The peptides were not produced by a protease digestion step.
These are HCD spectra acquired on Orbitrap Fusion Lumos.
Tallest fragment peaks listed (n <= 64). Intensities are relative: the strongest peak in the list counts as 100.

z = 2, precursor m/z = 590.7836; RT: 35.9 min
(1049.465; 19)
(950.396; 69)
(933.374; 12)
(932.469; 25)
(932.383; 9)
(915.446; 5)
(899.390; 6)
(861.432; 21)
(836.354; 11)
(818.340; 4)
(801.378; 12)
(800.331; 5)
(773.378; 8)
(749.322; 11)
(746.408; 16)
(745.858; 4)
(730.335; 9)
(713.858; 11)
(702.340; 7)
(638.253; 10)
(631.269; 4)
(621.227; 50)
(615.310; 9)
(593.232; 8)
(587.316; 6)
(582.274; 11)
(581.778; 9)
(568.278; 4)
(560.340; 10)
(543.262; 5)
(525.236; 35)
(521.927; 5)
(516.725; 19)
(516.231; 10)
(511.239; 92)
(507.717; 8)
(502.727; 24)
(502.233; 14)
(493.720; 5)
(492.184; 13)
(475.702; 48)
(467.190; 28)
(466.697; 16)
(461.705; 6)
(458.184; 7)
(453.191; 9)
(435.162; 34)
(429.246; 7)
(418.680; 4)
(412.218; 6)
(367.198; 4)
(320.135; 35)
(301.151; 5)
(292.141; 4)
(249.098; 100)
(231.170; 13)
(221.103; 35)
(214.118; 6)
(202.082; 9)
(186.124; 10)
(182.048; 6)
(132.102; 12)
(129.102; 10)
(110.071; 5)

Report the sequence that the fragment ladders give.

The precursor's neutral mass is 1179.553 Da, given m/z 590.7836 and charge 2+.

Beginning at water plus a proton (19.018), read the y ions from the C-terminus:
y1 132.102: +113.084 = L/I
y2 231.170: +99.068 = V
y ion 560.340: +329.170 = a gap of unknown composition
y ion 746.408: +186.068 = a mass that would fit W, or A + D, or E + G
y ion 861.432: +115.024 = D
y ion 932.469: +71.037 = A
Beyond the last y ion, up to the whole peptide (MH+): 248.09 = a mass that would fit M(+15.99) + T

The b-ion series, read from the N-terminus, with a start of 1.007 (one proton):
b2 249.098: +248.091 = a mass that would fit M(+15.99) + T
b3 320.135: +71.037 = A
b4 435.162: +115.027 = D
b5 492.184: +57.022 = G
b6 621.227: +129.043 = E
b7 749.322: +128.095 = K
b8 836.354: +87.032 = S
b9 950.396: +114.042 = N
b10 1049.465: +99.069 = V
From the end of the b ladder to the whole peptide (MH+, less water): 113.08 = L/I

Partial sequence: [248.091 Da]ADGEKSNVL. Any L could be I.

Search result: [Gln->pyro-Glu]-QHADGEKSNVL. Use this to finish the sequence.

248.091 Da is [Gln->pyro-Glu]-QH, whose residues add up to 248.091.
The peptide's calculated mass is 1179.552 Da.

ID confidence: high
Ions assigned:
imm. H: 110.071
y1: 132.102
internal NV-CO: 186.124
internal SN: 202.082
internal NV: 214.118
a2: 221.103
y2: 231.170
b2: 249.098
a3: 292.141
internal SNV: 301.151
b3: 320.135
b8(2+): 418.680
internal KSNV: 429.246
b4: 435.162
b9-H2O(2+): 466.697
b9-NH3(2+): 467.190
b9(2+): 475.702
b5: 492.184
b10-H2O(2+): 516.231
b10-NH3(2+): 516.725
b10(2+): 525.236
y5: 560.340
prec-H2O(2+): 581.778
prec-NH3(2+): 582.274
a6: 593.232
b6: 621.227
y7: 746.408
b7: 749.322
b8-H2O: 818.340
b8: 836.354
y8: 861.432
y9-NH3: 915.446
b9-H2O: 932.383
y9: 932.469
b9-NH3: 933.374
b9: 950.396
b10: 1049.465